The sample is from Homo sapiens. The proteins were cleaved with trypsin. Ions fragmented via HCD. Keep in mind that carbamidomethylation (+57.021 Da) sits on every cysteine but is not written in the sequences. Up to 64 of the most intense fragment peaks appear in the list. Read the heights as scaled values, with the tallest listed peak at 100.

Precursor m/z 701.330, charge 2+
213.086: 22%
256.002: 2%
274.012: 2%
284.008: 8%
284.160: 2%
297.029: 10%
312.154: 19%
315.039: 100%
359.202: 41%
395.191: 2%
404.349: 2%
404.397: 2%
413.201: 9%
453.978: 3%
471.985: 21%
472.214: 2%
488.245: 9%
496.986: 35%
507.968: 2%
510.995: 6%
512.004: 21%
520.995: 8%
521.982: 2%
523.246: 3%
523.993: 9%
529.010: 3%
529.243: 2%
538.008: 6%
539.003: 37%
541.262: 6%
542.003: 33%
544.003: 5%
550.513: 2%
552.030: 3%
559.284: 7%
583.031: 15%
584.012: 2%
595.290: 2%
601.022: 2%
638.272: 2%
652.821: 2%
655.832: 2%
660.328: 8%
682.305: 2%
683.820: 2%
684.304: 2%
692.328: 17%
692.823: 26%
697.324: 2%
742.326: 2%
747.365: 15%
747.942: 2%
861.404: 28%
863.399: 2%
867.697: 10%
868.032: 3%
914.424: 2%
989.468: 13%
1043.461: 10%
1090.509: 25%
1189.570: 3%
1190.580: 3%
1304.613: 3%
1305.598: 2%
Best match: PDVTQNSTAEPSR
Match probability: 99%
Close rivals: none in contention
PTMs: none | Explained intensity: 43% | From protein: F-BAR domain only protein 1 (FCHO1, O14526) | Residues: 329-341 | Measured neutral mass: 1400.645 Da | Order taken from the database: P11-R13
Peak labels:
y3	359.202
y4	488.245
y5	559.284
y6	660.328
y7	747.365
y8	861.404
y9	989.468
y10	1090.509
y11	1189.570
y11^2	595.290
y12	1304.613
b2	213.086
b3	312.154
b4	413.201
b5	541.262
b7	742.326
b9	914.424
b10	1043.461
b4-18	395.191
b5-18	523.246
b6-17	638.272
a3	284.160
prec-18^2	692.328
prec-17^2	692.823
y11 isotope	1190.580